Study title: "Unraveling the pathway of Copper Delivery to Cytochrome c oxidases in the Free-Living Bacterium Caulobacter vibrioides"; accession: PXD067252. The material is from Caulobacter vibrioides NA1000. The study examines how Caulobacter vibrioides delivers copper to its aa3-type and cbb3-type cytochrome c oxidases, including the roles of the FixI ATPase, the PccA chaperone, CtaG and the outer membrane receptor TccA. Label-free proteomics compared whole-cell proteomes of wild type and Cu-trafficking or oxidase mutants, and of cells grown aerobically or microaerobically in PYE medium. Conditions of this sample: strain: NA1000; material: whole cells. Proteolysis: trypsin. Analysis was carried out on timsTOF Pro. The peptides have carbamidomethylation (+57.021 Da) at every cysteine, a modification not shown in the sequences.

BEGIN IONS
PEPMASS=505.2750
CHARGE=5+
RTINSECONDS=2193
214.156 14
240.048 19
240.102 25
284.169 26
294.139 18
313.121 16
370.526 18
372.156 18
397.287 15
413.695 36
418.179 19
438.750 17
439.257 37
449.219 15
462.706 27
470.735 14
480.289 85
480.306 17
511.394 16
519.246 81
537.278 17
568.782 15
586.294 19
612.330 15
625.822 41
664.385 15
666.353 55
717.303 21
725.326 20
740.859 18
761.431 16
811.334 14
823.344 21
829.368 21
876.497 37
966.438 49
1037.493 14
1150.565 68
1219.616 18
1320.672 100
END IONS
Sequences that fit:
* LTAYHEGGHAIVALNVPLADPVHK - 90%
PTMs: none | Formula: C115H180N32O32 | Precursor error: -2.2 ppm | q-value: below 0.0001 | Protein match: ATP-dependent zinc metalloprotease FtsH (ftsH, B8H444) | Protein positions: 409-432 | Taxon: Caulobacter vibrioides | Precursor neutral mass: 2521.339 Da | Order not fixed by the main ion series: L1-H5, E6-G8, V12-A13, L14-V16, P17-L18, A19-D20, P21-V22, H23-K24
Peak identities:
  284.169 y2
  438.750 y8^2
  480.289 y4
  519.246 b10^2
  586.294 b5
  666.353 y6
  761.431 y7-18
  829.368 b8
  876.497 y8
  966.438 b9
  1037.493 b10
  1150.565 b11
  1320.672 b13